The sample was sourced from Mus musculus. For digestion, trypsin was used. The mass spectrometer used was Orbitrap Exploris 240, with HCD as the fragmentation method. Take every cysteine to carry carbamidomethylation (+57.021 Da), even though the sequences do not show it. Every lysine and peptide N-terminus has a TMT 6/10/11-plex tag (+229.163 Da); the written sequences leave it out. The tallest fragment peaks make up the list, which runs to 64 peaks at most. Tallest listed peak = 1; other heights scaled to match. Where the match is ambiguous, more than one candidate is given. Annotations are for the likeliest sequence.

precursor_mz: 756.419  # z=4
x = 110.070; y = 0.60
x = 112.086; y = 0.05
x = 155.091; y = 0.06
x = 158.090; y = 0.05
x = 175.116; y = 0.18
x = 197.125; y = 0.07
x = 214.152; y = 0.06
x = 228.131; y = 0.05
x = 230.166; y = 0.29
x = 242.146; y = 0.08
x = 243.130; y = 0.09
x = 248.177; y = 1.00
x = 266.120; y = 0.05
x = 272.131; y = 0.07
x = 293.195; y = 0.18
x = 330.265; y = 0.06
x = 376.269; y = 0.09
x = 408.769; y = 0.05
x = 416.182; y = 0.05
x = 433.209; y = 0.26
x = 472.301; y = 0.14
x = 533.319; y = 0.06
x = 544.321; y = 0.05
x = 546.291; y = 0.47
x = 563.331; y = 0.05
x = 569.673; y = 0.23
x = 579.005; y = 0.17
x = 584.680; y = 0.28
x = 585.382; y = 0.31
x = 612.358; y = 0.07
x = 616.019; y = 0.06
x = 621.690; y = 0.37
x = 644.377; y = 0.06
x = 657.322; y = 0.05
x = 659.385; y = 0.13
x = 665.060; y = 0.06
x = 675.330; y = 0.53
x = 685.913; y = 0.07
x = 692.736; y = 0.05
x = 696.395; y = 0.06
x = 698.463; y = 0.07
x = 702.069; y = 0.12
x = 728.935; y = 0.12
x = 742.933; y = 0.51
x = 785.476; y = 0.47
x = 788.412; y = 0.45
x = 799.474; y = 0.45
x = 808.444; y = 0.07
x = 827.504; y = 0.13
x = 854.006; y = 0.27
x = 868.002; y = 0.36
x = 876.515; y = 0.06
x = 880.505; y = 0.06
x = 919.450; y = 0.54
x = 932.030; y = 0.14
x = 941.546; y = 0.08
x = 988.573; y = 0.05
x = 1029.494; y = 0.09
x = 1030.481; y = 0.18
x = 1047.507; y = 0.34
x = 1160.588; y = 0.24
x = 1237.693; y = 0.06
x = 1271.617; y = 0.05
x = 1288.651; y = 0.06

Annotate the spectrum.
175.116 is y1+ | 433.209 is y4+ | 546.291 is y5+ | 675.330 is y6+ | 788.412 is y7+ | 919.450 is y8+ | 1047.507 is y9+ | 1160.588 is y10+ | 1288.651 is y11+ | 685.913 is b8++ | 742.933 is b9++ | 799.474 is b10++ | 868.002 is b11++ | 579.005 is b11+++ | 932.030 is b12++ | 621.690 is b12+++ | 988.573 is b13++ | 659.385 is b13+++ | 702.069 is b14+++ | 158.090 is y1-NH3+ | 272.131 is y2-NH3+ | 416.182 is y4-NH3+ | 657.322 is y6-H2O+ | 1029.494 is y9-H2O+ | 1030.481 is y9-NH3+ | 1271.617 is y11-NH3+ | 214.152 is internal QL-CO | 228.131 is internal NI | 242.146 is internal QL | 243.130 is internal IE | 266.120 is internal HQ | 472.301 is internal NK | 585.382 is internal NKI | 110.070 is H immonium | 112.086 is R-NH3 immonium | 230.166 is tag ion

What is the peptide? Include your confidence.
INKIENISNLHQLQMLELGSNR
ID confidence: high
Alternative assignments: none in contention

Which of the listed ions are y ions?
y1, y4, y5, y6, y7, y8, y9, y10 and y11.

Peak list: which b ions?
b8, b9, b10, b11, b12, b13 and b14.

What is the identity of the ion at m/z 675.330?
m/z 675.330 is y6+: the last 6 residues (ELGSNR), charge 1+.

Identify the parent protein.
Protein phosphatase 1 regulatory subunit 7 (Ppp1r7, Q3UM45), residues 177 to 198.